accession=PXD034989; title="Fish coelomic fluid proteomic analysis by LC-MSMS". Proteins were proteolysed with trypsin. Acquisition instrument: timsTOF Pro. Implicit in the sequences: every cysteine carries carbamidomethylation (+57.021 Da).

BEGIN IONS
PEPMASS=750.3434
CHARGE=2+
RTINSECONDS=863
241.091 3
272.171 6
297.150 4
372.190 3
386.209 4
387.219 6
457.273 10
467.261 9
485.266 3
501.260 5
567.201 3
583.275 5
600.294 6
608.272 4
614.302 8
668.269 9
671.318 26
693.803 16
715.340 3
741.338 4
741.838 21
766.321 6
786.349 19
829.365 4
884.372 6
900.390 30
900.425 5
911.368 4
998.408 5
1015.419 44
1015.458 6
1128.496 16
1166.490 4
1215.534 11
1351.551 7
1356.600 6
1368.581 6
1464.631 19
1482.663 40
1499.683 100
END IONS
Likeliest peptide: IGNSLDNDGNNNPR [near certain]
Molecular formula: C58H94N22O25; Calculated monoisotopic mass: 1498.6760 Da; Explained intensity: 73%; Backbone bonds with an ion: 10 of 13; Residues the ladder does not order: G2-N3, P13-R14
Annotation: 272.17 -> y(2) | 372.19 -> b(4) | 386.21 -> y(3) | 457.27 -> a(5) | 467.26 -> b(5)-18 | 485.27 -> b(5) | 583.28 -> b(6)-17 | 600.29 -> b(6) | 608.27 -> y(11)(2+) | 614.30 -> y(5) | 671.32 -> y(6) | 693.80 -> y(13)(2+) | 741.34 -> precursor-18(2+) | 741.84 -> precursor-17(2+) | 786.35 -> y(7) | 829.37 -> b(8) | 900.39 -> y(8) | 998.41 -> y(9)-17 | 1015.42 -> y(9) | 1128.50 -> y(10) | 1215.53 -> y(11) | 1368.58 -> y(13)-18 | 1499.68 -> precursor